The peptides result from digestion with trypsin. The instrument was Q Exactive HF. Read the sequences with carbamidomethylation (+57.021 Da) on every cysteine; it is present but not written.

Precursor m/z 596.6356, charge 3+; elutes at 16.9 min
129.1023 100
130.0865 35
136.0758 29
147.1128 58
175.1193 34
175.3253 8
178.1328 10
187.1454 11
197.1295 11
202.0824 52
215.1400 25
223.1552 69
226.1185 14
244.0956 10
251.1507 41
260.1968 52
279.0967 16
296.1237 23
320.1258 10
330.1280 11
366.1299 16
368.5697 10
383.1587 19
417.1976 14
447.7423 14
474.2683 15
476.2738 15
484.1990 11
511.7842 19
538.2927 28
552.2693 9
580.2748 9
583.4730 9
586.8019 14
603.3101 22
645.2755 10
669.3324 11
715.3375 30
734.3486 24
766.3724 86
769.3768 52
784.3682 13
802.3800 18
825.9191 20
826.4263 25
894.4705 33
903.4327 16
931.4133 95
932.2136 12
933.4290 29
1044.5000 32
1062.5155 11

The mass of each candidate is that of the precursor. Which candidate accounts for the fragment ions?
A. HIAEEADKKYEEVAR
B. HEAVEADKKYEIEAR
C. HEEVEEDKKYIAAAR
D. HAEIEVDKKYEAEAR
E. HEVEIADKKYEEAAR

The peptide is HIAEEADKKYEEVAR (A). The counts of b and y ions that match are 13 for A, 2 for B, 2 for C, 5 for D and 2 for E.

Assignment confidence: 0.99
Fragment ions: y_1 at 175.1193, y_4 at 474.2683, y_5 at 603.3101, y_6 at 766.3724, y_7 at 894.4705, y_7^2 at 447.7423, y_8^2 at 511.7842, y_11^2 at 669.3324, y_13^2 at 769.3768, y_14^2 at 825.9191, b_2 at 251.1507, b_4^2 at 226.1185, b_5 at 580.2748, a_2 at 223.1552, int(AEE) at 330.1280, Imm-Y at 136.0758, y_14^2+i at 826.4263